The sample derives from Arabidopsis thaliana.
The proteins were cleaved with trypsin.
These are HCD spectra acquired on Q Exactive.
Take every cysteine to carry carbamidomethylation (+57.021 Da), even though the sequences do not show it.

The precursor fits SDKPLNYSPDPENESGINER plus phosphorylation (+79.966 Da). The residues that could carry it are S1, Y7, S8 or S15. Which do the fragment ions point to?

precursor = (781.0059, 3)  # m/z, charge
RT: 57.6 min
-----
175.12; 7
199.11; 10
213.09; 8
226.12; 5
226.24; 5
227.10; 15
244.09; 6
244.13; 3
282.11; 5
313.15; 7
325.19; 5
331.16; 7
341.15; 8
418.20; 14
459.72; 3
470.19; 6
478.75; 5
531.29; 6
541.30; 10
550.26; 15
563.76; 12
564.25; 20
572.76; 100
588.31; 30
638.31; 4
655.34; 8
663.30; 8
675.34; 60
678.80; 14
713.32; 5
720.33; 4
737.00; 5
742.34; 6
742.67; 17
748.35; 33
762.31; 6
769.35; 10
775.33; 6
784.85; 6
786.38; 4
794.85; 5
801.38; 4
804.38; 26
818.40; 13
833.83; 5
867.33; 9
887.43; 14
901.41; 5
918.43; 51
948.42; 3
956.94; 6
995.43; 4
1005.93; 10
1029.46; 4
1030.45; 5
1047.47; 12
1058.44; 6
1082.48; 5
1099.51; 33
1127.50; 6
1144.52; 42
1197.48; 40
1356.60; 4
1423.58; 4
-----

It is on S8, making the peptide SDKPLNYS(ph)PDPENESGINER. Placement on S8 fits y13 2+ at 762.31 and b7 at 818.40; placement on Y7 does not. For b5 at 541.30, b7 at 818.40 and y17 2+ at 1005.93, S8 gives a match and placement on S1 gives none. When tested against y10 2+ at 572.76, y6 at 675.34 and y8 at 918.43, the placement at S8 holds and the placement at S15 does not.

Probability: 99%
Annotated peaks:
y10 2+ 572.76
y6 675.34
y8 918.43
y10 1144.52
b10 1197.48
p-H3PO4 3+ 748.35
b10-H3PO4 1099.51
y5 588.31
y7 804.38
y10-NH3 2+ 564.25
internal-PE 227.10
b10-H3PO4 2+ 550.26
b8-H3PO4 887.43
y3 418.20
y12 2+ 678.80
b7 818.40
y9 1047.47
y10-H2O 2+ 563.76
y17 2+ 1005.93
b5 541.30
internal-PE-CO 199.11
internal-PEN 341.15
b6 655.34
b12-H3PO4 2+ 663.30
internal-PD 213.09
b3-H2O 313.15
y1 175.12
b3 331.16
y17-H3PO4 2+ 956.94
p-NH3 3+ 775.33
internal-EN 244.09
internal-PENE 470.19
b14-H3PO4 2+ 784.85
y13 2+ 762.31
y4 531.29
internal-PLN 325.19
y14-H3PO4 2+ 794.85
y8-NH3 901.41
b14 2+ 833.83
y9-NH3 1030.45
y13-H3PO4 2+ 713.32
b7-NH3 801.38
b13-H3PO4 2+ 720.33
y9-H2O 1029.46
b6-NH3 638.31
y12 1356.60
y7-H2O 786.38
b12 1423.58
y8 2+ 459.72
internal-DK 244.13